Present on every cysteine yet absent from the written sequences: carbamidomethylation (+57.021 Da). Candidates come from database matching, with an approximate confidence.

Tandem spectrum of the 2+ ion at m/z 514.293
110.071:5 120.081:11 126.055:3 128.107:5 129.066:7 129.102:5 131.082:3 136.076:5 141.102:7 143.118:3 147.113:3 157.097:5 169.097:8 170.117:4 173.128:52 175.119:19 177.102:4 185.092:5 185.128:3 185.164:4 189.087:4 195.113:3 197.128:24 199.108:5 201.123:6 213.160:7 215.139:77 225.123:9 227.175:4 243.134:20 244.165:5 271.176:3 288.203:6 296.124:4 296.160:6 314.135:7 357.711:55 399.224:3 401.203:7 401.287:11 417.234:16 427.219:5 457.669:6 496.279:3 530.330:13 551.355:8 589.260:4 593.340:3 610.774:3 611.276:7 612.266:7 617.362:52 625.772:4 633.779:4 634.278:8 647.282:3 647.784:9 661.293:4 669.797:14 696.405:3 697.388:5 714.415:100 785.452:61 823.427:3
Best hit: EIAPSELLR (prob. 99%)
Modifications: none; Chemical formula: C45H78N12O15; Calculated monoisotopic mass: 1026.5710 Da; Matched intensity: 63%; Taxon: Bos taurus; Measured neutral mass: 1026.571 Da; Cleavage: one end was not made by the enzyme; Residues the ladder does not order: E1-I2
Annotated peaks:
- int AP-CO, 141.102
- int PS-CO, 157.097
- int AP, 169.097
- y1, 175.119
- int PS, 185.092
- int IA, 185.128
- a2, 215.139
- b2-H2O, 225.123
- int LL, 227.175
- b2, 243.134
- y2-NH3, 271.176
- y2, 288.203
- int PSE-H2O, 296.124
- b3-H2O, 296.160
- int PSE, 314.135
- y6^2, 357.711
- y3, 401.287
- int PSEL, 427.219
- y4, 530.330
- y5, 617.362
- y6-H2O, 696.405
- y6-NH3, 697.388
- y6, 714.415
- y7, 785.452

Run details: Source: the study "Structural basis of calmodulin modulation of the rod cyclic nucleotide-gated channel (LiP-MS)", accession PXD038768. The biological source of the sample is Bos taurus. Recorded for this sample: material: rod outer segment membranes. Cleaved with trypsin. Fragmentation: HCD; instrument: Orbitrap Exploris 480.